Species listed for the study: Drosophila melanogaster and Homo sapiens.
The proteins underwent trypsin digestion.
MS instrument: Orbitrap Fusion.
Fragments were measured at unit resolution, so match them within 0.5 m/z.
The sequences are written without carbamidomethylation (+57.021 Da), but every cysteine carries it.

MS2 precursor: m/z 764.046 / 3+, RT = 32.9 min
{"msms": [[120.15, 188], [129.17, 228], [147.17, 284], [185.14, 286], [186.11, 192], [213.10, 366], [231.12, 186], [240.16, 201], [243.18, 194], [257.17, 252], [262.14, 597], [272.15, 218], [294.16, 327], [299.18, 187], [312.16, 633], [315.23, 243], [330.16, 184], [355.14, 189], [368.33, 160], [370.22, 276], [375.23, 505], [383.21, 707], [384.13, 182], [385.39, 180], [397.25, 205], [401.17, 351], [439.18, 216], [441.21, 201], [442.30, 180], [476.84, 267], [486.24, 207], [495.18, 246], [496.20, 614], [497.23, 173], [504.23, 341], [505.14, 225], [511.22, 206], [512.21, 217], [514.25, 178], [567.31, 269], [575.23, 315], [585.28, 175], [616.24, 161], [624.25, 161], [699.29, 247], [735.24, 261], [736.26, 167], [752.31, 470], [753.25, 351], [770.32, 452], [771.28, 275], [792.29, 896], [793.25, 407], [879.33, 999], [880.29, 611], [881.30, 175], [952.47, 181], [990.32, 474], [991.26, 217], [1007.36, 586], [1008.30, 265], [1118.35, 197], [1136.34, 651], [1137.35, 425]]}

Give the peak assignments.
m/z 147.17: y1 +K
m/z 262.14: y2 +D
m/z 375.23: y3 +I
m/z 504.23: y4 +E
m/z 575.23: y5 +A
m/z 735.24: y6 +C
m/z 368.33: y6^2
m/z 792.29: y7 +G
m/z 879.33: y8 +S
m/z 1007.36: y9 +Q
m/z 1136.34: y10 +E
m/z 231.12: b2 +ET
m/z 330.16: b3 +V
m/z 401.17: b4 +A
m/z 514.25: b5 +L
m/z 585.28: b6 +A
m/z 699.29: b7 +N
m/z 770.32: b8 +A
m/z 990.32: y9-17
m/z 616.24: y11-18^2
m/z 496.20: b5-18
m/z 567.31: b6-18
m/z 952.47: b10-18
m/z 512.21: b11-18^2
m/z 486.24: y4-18 or a5
m/z 497.23: b5-18 13C
m/z 771.28: b8 13C
m/z 793.25: y7 13C
m/z 880.29: y8 13C
m/z 991.26: y9-17 13C
m/z 1008.30: y9 13C
m/z 1137.35: y10 13C

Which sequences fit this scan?
ETVALANAISALEQSGCAEIDK
Assignment confidence: secure, 99%